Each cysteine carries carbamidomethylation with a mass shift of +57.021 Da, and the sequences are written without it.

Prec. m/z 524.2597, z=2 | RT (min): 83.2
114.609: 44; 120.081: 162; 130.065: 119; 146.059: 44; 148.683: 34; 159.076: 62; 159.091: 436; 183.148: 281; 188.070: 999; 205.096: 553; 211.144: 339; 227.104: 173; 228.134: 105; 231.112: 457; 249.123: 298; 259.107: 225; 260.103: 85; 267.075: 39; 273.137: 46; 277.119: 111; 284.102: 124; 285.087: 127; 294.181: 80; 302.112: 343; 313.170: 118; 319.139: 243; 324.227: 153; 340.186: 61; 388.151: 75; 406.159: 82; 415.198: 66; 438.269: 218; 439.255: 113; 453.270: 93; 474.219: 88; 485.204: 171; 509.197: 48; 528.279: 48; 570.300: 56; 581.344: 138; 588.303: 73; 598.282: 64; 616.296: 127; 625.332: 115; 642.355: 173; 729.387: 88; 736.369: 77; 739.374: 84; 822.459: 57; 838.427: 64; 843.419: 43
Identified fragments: 120.081 is F immonium | 159.091 is W immonium | 183.148 is int PL-28 | 205.096 is y1 | 211.144 is int PL | 227.104 is int EP | 228.134 is int LN | 249.123 is a2 | 259.107 is b2-18 | 277.119 is b2 | 302.112 is y2-17 | 319.139 is y2 | 324.227 is int PLL | 340.186 is int EPL | 388.151 is b3-18 | 406.159 is b3 | 415.198 is y3-17 | 438.269 is int PLLN | 453.270 is int EPLL | 485.204 is b4-18 | 528.279 is y4-17 | 588.303 is a5 | 598.282 is b5-18 | 616.296 is b5 | 625.332 is y5-17 | 642.355 is y5 | 729.387 is b6 | 843.419 is b7
Proposed sequence: EFEPLLNW (0.99)
PTMs: none; Precursor error: -2.3 ppm; Explained intensity: 61%; Cleavages seen: 5 of 7; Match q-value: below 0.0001; From protein: Endoplasmin (HSP90B1, P14625); Position in protein: 614-621; Species: Homo sapiens; Measured neutral mass: 1046.505 Da; Peptide ends: one end was not made by the enzyme

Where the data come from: The sample derives from Homo sapiens. Conditions of this sample: material: colon biopsy tissue; clinical group: severe ulcerative colitis; treatment: none (no infliximab history). Protein cleavage by trypsin. Spectra were recorded on Orbitrap Exploris 480 using HCD fragmentation.